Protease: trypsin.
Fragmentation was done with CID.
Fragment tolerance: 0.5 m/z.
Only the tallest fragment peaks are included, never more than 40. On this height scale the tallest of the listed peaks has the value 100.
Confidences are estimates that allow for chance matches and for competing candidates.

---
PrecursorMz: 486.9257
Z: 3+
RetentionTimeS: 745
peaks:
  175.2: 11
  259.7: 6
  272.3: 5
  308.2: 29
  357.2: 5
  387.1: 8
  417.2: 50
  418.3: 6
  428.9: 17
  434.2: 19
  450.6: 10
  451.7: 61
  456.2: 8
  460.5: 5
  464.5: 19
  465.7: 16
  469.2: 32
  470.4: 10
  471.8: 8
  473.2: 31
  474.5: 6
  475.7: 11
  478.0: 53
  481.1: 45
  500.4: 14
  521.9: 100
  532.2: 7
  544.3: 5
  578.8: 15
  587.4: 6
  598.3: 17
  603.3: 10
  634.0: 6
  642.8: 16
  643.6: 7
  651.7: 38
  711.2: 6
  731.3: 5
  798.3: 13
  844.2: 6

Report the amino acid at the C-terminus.
Arginine, written R.

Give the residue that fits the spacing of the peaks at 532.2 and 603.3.
They sit 71.1 apart, and that matches alanine (A) (residue mass 71.0).

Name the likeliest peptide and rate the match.
(tmt)-NRDLQADNQR (prob. 99%)

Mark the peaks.
175.2 is y_1 +R; 417.2 is y_3 +NQ; 532.2 is y_4 +D; 603.3 is y_5 +A; 731.3 is y_6 +Q; 500.4 is b_2 +(tmt)-NR; 308.2 is b_3^2 +D; 428.9 is b_5^2 +LQ; 464.5 is b_6^2 +A; 521.9 is b_7^2 +D; 578.8 is b_8^2 +N; 642.8 is b_9^2 +Q; 357.2 is y_6-18^2; 598.3 is b_3-17; 634.0 is b_9-18^2; 587.4 is a_3; 481.1 is parent-18^3; 418.3 is y_3 M+1

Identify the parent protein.
Nuclear distribution protein nudE-like 1 (Ndel1, Q9ERR1), residues 62 to 71.

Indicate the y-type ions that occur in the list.
y1, y3, y4, y5 and y6.

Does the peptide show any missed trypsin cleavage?
1, located after R2.

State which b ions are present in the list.
b2, b3, b5, b6, b7, b8 and b9.